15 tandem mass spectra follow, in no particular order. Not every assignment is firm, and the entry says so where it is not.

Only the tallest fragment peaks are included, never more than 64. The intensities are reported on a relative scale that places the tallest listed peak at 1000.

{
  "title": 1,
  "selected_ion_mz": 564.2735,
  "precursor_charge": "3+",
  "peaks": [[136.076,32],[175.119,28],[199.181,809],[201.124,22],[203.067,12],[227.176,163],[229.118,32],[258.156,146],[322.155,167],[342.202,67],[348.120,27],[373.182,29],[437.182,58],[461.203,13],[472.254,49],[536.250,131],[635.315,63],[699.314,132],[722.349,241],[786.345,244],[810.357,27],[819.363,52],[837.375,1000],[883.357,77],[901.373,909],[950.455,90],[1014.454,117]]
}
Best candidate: unknown

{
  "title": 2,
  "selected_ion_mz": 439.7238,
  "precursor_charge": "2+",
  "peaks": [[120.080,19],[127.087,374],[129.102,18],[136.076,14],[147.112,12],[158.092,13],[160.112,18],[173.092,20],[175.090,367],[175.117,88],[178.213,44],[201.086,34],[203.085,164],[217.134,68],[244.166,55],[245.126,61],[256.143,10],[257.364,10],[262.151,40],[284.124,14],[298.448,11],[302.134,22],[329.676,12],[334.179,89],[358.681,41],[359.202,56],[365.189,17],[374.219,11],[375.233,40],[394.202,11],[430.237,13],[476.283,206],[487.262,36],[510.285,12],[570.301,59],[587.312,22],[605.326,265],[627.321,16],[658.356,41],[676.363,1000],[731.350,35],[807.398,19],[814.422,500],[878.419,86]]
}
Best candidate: AMAETLSR (confident, 99%)
Calculated monoisotopic mass: 877.4328 Da
Explained intensity: 60%
Protein match: Multidrug resistance-associated protein 4-like (LOC113493562, A0A7E5VGG8)
Labelled peaks:
* 158.09 = y1-NH3
* 173.09 = int AE-CO
* 175.09 = a2
* 175.12 = y1
* 201.09 = int AE
* 203.09 = b2
* 245.13 = y2-NH3
* 262.15 = y2
* 284.12 = int AET-H2O
* 302.13 = int AET
* 329.68 = y6-H2O 2+
* 375.23 = y3
* 476.28 = y4
* 587.31 = y5-H2O
* 605.33 = y5
* 658.36 = y6-H2O
* 676.36 = y6
* 807.40 = y7

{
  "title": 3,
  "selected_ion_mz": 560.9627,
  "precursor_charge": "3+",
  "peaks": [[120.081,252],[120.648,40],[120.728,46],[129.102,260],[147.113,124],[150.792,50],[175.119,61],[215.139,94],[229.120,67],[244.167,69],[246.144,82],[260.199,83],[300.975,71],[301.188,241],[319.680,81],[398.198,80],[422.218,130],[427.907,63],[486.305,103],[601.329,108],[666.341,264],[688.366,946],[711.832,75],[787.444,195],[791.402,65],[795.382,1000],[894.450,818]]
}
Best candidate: none found

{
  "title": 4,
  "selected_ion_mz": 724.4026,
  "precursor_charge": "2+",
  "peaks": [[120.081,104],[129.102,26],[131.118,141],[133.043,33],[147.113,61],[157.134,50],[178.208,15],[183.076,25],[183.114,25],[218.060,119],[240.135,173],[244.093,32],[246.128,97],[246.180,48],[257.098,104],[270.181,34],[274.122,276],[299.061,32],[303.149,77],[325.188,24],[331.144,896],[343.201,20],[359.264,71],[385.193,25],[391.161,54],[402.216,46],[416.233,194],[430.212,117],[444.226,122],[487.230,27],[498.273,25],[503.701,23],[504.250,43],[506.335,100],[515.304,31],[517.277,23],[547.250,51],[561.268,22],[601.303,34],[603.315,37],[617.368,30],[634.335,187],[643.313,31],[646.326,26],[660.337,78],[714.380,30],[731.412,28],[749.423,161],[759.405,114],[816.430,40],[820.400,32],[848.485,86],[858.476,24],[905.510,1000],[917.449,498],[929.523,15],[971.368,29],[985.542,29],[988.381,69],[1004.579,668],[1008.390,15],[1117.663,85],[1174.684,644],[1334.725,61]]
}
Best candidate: unassigned

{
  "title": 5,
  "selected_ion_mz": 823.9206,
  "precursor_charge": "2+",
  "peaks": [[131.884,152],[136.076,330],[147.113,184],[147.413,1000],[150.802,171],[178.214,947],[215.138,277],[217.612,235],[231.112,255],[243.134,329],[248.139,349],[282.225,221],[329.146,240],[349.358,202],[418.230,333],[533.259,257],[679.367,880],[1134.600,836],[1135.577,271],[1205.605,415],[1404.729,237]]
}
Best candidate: IEAGAANQNVSTGSSLK (probable, 90%)
Calculated monoisotopic mass: 1645.8271 Da
Explained intensity: 32%
Protein match: INO80 complex subunit E (LOC113498582, A0A7E5W2E3)
Labelled peaks:
* 147.11 = y1
* 215.14 = a2
* 243.13 = b2
* 329.15 = int EAGA
* 679.37 = y7
* 1205.61 = y12
* 1404.73 = y15

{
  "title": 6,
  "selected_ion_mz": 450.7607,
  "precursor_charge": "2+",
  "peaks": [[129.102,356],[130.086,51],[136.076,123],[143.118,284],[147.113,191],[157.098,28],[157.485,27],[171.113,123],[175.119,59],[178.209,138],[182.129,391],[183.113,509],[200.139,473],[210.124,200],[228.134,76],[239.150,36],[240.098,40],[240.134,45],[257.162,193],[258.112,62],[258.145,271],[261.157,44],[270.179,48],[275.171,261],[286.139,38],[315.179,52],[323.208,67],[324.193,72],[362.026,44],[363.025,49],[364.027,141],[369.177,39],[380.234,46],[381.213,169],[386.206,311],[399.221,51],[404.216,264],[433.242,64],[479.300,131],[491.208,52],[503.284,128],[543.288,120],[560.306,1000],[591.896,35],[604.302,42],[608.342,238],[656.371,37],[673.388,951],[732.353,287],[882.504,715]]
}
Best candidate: QVLGVEQK (confident, 98%)
Calculated monoisotopic mass: 899.5076 Da
Explained intensity: 66%
Protein match: rRNA-processing protein UTP23 homolog (LOC113501066, A0A7E5WB20)
Labelled peaks:
* 129.10 = y1-H2O
* 130.09 = y1-NH3
* 143.12 = int LG-CO
* 147.11 = y1
* 157.10 = int GV
* 171.11 = int LG
* 200.14 = a2
* 210.12 = b2-H2O
* 228.13 = b2
* 257.16 = y2-H2O
* 258.15 = y2-NH3
* 270.18 = int VLG
* 275.17 = y2
* 286.14 = int GVE
* 323.21 = b3-H2O
* 324.19 = b3-NH3
* 380.23 = b4-H2O
* 381.21 = b4-NH3
* 386.21 = y3-H2O
* 399.22 = int LGVE
* 404.22 = y3
* 479.30 = b5-H2O
* 503.28 = y4
* 560.31 = y5
* 608.34 = b6-H2O
* 656.37 = y6-NH3
* 673.39 = y6

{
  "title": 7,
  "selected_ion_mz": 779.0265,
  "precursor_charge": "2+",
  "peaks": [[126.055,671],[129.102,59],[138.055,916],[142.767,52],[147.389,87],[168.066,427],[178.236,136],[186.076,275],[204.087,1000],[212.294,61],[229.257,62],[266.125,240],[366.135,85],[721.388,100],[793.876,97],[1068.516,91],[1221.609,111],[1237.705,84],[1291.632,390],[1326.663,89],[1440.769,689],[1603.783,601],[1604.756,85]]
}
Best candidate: unidentified

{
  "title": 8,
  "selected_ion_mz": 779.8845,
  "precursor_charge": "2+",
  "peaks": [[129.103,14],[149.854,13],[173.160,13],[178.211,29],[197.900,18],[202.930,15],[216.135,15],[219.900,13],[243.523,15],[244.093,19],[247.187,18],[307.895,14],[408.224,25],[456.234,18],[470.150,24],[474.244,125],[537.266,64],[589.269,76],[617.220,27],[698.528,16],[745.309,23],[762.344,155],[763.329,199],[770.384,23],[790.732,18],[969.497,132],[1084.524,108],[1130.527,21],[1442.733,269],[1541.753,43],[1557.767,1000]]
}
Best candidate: no reliable match

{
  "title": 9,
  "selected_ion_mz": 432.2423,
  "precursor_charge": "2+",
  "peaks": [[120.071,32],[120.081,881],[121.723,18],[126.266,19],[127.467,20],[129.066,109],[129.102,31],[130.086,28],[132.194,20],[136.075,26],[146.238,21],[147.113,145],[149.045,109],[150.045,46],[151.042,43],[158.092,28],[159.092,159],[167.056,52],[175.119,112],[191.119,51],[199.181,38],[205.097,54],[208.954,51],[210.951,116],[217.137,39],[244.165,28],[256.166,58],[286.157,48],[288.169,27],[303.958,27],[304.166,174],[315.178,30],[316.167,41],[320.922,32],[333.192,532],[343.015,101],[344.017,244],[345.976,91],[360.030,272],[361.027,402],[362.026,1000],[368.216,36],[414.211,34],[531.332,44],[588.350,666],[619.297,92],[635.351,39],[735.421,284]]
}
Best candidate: GAFGVVWK (likely, 80%) / other (unlikely, 20%)
Labelled peaks:
* 120.08 = immonium F
* 129.07 = b2
* 129.10 = y1-H2O
* 130.09 = y1-NH3
* 147.11 = y1
* 159.09 = immonium W
* 205.10 = int FG
* 256.17 = int GVV
* 286.16 = int VW
* 304.17 = int FGV
* 316.17 = y2-NH3
* 333.19 = y2
* 368.22 = y6 2+
* 414.21 = b5-H2O
* 531.33 = y4
* 588.35 = y5
* 735.42 = y6

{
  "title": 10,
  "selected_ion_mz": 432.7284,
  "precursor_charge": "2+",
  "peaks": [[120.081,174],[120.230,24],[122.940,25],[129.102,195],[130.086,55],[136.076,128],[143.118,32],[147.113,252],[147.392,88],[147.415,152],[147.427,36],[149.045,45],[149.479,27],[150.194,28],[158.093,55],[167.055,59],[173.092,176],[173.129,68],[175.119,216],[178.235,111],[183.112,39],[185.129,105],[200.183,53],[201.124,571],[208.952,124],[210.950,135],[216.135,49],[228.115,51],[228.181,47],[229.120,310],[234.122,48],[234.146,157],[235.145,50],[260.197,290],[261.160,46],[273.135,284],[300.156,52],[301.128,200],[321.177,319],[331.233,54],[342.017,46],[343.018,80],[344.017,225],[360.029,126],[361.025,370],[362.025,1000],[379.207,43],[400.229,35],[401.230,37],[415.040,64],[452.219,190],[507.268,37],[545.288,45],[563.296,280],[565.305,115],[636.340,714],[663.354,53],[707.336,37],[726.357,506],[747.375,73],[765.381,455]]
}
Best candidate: VEALMSSK (confident, 99%)
Calculated monoisotopic mass: 863.4423 Da
Explained intensity: 37%
Labelled peaks:
* 129.10 = y1-H2O
* 130.09 = y1-NH3
* 147.11 = y1
* 201.12 = a2
* 216.14 = y2-H2O
* 229.12 = b2
* 234.15 = y2
* 300.16 = b3
* 321.18 = y3
* 452.22 = y4
* 565.31 = y5
* 636.34 = y6
* 747.38 = y7-H2O
* 765.38 = y7

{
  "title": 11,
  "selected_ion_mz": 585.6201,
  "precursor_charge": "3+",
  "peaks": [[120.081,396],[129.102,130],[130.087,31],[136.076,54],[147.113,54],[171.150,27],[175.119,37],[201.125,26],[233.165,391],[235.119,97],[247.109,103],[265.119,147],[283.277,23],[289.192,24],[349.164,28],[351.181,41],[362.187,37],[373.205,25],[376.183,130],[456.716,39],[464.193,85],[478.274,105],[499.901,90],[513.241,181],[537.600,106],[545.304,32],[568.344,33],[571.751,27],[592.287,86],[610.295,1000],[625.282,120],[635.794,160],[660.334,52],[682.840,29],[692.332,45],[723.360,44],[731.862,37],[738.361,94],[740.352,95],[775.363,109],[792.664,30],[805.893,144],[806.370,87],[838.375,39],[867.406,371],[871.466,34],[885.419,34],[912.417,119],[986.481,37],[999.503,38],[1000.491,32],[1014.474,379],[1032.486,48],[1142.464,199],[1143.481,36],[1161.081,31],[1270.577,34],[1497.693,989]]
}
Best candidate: EYVNHIEFLPHNDK (confident, 98%)
Calculated monoisotopic mass: 1753.8424 Da
Explained intensity: 50%
Protein match: tRNA (Guanine-N(7)-)-methyltransferase non-catalytic subunit wuho (LOC113500666, A0A7E5W9K8)
Labelled peaks:
* 120.08 = immonium F
* 129.10 = y1-H2O
* 130.09 = y1-NH3
* 136.08 = immonium Y
* 147.11 = y1
* 235.12 = int PH
* 265.12 = a2
* 349.16 = int PHN
* 362.19 = y6 2+
* 376.18 = y3
* 513.24 = y4
* 592.29 = y5-H2O
* 610.30 = y5
* 625.28 = b5-H2O
* 723.36 = y12-NH3 2+
* 731.86 = y12 2+
* 738.36 = b6-H2O
* 867.41 = b7-H2O
* 885.42 = b7
* 999.50 = y8
* 1014.47 = b8-H2O
* 1032.49 = b8

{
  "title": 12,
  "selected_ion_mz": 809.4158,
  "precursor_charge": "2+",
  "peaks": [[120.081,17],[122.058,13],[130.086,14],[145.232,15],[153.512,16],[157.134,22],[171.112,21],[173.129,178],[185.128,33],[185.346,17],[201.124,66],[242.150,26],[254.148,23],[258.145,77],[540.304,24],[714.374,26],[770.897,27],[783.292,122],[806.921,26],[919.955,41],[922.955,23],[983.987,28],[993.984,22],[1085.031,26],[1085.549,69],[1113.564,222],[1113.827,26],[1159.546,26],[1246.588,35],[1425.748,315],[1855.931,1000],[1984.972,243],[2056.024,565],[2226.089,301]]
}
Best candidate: unknown

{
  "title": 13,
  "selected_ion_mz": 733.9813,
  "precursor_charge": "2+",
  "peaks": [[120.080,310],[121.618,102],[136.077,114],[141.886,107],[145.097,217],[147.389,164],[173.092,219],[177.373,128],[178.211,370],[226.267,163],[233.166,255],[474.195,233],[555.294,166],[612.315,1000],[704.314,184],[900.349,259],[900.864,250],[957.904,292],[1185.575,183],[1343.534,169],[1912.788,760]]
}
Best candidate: unknown

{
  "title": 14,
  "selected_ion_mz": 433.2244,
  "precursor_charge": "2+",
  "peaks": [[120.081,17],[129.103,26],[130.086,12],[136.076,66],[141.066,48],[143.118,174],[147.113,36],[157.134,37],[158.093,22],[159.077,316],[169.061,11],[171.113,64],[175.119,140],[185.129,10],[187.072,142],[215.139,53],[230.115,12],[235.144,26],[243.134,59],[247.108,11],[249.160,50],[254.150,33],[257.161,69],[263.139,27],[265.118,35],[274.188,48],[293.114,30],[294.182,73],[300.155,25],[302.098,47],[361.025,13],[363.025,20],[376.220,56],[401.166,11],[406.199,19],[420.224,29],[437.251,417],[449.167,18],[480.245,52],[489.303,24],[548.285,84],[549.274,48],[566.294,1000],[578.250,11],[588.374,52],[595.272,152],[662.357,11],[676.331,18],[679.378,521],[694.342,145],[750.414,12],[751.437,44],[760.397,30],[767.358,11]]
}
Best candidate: DAIEYVR (probable, 95%)
Calculated monoisotopic mass: 864.4341 Da
Explained intensity: 71%
Labelled peaks:
* 136.08 = immonium Y
* 157.13 = int AI-CO
* 158.09 = y1-NH3
* 159.08 = a2
* 169.06 = b2-H2O
* 175.12 = y1
* 185.13 = int AI
* 187.07 = b2
* 215.14 = int IE-CO
* 235.14 = int YV-CO
* 243.13 = int IE
* 257.16 = y2-NH3
* 263.14 = int YV
* 265.12 = int EY-CO
* 274.19 = y2
* 293.11 = int EY
* 300.16 = b3
* 406.20 = int IEY
* 420.22 = y3-NH3
* 437.25 = y3
* 548.29 = y4-H2O
* 566.29 = y4
* 662.36 = y5-NH3
* 679.38 = y5
* 750.41 = y6

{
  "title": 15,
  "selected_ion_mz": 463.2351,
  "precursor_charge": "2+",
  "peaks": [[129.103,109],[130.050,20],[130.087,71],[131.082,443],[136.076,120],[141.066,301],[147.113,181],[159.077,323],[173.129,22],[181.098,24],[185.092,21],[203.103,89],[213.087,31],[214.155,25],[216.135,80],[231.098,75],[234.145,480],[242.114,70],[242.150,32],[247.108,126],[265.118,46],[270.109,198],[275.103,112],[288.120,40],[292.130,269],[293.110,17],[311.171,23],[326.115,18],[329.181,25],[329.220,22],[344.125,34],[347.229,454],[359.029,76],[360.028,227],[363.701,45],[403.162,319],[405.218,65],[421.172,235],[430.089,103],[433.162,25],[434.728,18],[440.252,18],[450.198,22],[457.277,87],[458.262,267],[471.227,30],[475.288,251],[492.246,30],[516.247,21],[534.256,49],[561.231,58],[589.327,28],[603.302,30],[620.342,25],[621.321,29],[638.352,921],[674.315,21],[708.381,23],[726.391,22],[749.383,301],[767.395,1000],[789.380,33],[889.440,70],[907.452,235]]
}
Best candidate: GTEYQLSK (confident, 99%)
Calculated monoisotopic mass: 924.4553 Da
Explained intensity: 82%
Protein match: Tyrosine--tRNA ligase (LOC113503429, A0A7E5WK95)
Labelled peaks:
* 129.10 = y1-H2O
* 130.09 = y1-NH3
* 131.08 = a2
* 136.08 = immonium Y
* 141.07 = b2-H2O
* 147.11 = y1
* 159.08 = b2
* 203.10 = int TE-CO
* 213.09 = int TE-H2O
* 214.16 = int QL-CO
* 216.14 = y2-H2O
* 231.10 = int TE
* 234.15 = y2
* 242.15 = int QL
* 270.11 = b3-H2O
* 288.12 = b3
* 292.13 = int YQ
* 311.17 = int QLS-H2O
* 329.18 = int QLS
* 329.22 = y3-H2O
* 347.23 = y3
* 403.16 = int EYQ-H2O
* 421.17 = int EYQ
* 434.73 = y7 2+
* 457.28 = y4-H2O
* 458.26 = y4-NH3
* 475.29 = y4
* 492.25 = int YQLS
* 534.26 = int EYQL
* 561.23 = b5-H2O
* 620.34 = y5-H2O
* 621.32 = y5-NH3
* 638.35 = y5
* 674.32 = b6-H2O
* 749.38 = y6-H2O
* 767.40 = y6

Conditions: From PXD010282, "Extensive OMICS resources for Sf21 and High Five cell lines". The study covers Spodoptera frugiperda and Trichoplusia ni. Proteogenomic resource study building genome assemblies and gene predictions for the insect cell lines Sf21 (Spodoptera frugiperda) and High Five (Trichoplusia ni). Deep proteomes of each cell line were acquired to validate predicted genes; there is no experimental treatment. The protein sample was treated with trypsin for digestion. Note that fragments of known charge are reported as if singly charged.